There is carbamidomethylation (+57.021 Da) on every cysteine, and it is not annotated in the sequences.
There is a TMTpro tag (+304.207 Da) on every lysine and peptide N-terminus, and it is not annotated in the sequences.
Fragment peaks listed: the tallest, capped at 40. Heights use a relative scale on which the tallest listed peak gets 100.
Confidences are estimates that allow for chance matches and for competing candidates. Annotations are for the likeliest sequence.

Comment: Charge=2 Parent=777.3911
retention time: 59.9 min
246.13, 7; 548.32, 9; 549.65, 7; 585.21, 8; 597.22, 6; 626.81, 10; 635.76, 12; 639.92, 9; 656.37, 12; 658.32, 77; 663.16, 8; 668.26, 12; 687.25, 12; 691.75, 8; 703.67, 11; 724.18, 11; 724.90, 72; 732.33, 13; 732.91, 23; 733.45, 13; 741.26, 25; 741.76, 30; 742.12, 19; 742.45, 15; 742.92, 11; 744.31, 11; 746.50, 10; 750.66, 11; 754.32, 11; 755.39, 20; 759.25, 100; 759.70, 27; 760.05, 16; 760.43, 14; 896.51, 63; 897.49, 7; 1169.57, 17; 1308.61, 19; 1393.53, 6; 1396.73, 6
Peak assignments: y2 at 246.13, y6 at 658.32, b2 at 597.22, b5 at 896.51, b9 at 1308.61, y7-H2O at 755.39, b5 13C at 897.49
Possible identities:
#1 YELADPEADAR - 0.90
Formula: C61[13C]7H105N15[15N]2O24 | Monoisotopic mass: 1552.7694 Da | Mass error: -1.1 ppm | Intensity explained: 26% | Bond coverage: 3 of 10 | Protein: Sensory box/GGDEF family protein (KY5_7426, A0A291QLT7) | Residues: 436-446 | Order not fixed by the main ion series: Y1-E2, L3-D5, P6-D9, A10-R11

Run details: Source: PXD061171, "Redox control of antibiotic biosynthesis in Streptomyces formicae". Derived from Streptomyces formicae. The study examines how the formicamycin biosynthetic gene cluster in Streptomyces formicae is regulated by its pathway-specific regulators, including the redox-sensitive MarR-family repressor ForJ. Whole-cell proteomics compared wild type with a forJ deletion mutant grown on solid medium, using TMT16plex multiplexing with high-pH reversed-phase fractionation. Conditions of this sample: material: whole-cell biomass; medium: SFM agar; time: 5 days growth. Proteins were digested with trypsin. Setup: Orbitrap Eclipse, CID. MS2 resolution: low (0.5 m/z tolerance).